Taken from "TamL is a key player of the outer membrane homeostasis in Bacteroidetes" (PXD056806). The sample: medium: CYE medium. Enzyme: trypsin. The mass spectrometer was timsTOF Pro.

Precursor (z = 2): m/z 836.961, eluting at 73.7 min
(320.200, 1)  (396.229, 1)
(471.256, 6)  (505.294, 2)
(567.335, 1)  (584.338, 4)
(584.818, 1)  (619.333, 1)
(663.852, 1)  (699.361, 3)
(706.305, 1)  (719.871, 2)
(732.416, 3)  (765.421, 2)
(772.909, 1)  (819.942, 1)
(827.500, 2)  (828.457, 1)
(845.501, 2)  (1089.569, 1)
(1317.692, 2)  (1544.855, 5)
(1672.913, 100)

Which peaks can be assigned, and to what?
y(5) at 505.294; y(6) +N at 619.333; y(7) +L at 732.416; y(8) +I at 845.501; y(10) +DE at 1089.569; y(12) +DI at 1317.692; y(14) +VK at 1544.855; b(5) at 471.256; b(6) +I at 584.338; b(7) +D at 699.361; b(11)^2 at 584.818; y(8)-H2O at 827.500; b(14)-NH3^2 at 719.871; precursor-NH3^2 at 828.457

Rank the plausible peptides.
GAVKDIDEILNSVTAK (confidence 0.99)

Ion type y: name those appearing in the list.
y5, y6, y7, y8, y10, y12 and y14.